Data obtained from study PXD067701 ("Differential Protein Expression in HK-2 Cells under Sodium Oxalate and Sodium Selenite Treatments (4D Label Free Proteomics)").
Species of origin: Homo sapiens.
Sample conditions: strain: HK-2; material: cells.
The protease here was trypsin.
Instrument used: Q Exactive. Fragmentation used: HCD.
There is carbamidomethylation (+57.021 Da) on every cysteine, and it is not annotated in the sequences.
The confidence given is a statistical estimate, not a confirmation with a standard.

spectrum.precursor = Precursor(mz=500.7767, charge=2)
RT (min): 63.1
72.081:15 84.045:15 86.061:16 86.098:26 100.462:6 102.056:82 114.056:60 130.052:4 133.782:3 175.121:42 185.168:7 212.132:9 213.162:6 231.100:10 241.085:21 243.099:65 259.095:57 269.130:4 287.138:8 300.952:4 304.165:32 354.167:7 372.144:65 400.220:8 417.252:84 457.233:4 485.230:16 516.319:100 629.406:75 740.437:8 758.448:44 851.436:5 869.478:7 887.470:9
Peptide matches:
  (+42.01)-AEELVLER (0.99)
Modified residues: acetylation on the N-terminus
Chemical formula: C43H73N11O16
Theoretical neutral mass: 999.5237 Da
Precursor error: +15.1 ppm
Bonds covered: 7 of 7
Observed mass: 999.539 Da
Assignments: 72.08 imm V | 84.05 imm E-H2O | 86.06 a1 | 86.10 imm L/I | 102.06 imm E | 114.06 b1 | 175.12 y1 | 185.17 int(LV-CO) | 213.16 int(LV) | 231.10 int(EE-CO) | 241.09 int(EE-H2O) | 243.10 b2 | 259.10 int(EE) | 287.14 y2-NH3 | 304.17 y2 | 372.14 b3 | 400.22 y3-NH3 | 417.25 y3 | 457.23 a4 | 485.23 b4 | 516.32 y4 | 629.41 y5 | 740.44 y6-H2O | 758.45 y6 | 869.48 y7-H2O